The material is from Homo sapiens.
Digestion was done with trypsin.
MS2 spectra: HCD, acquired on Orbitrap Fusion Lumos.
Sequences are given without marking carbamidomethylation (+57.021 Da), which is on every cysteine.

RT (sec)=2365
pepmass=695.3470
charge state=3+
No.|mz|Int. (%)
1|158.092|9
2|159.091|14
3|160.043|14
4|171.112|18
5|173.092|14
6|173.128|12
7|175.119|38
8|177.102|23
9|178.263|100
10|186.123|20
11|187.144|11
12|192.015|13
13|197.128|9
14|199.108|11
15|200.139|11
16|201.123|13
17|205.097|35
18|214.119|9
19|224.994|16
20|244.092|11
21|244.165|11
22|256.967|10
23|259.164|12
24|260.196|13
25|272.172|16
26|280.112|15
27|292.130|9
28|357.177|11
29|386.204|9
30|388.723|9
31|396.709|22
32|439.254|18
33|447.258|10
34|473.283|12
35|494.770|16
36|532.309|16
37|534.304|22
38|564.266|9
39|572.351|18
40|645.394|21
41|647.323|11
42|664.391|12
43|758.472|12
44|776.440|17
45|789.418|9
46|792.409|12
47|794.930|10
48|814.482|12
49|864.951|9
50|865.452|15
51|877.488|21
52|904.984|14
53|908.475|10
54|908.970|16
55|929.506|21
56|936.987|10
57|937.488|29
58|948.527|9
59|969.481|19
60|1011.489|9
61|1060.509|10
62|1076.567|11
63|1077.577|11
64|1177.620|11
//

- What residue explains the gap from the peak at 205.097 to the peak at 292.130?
  Gap: 87.033 | Match: serine (S) | Residue mass: 87.032

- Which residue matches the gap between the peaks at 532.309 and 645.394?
  With a residue mass of 113.084, leucine or isoleucine (L/I) matches the gap of 113.085.

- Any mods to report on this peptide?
  Affirmative: oxidation on M5 and oxidation on M7.

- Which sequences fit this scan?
  FGSGM[Oxidation]NM[Oxidation]GRINEILSNALK
Conf.: confident
Other possibilities: none

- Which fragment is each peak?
  177.102 is a(2), 205.097 is b(2), 260.196 is y(2), 292.130 is b(3), 532.309 is y(5), 645.394 is y(6), 664.391 is y(12)++, 758.472 is y(7), 794.930 is y(14)++, 969.481 is b(18)++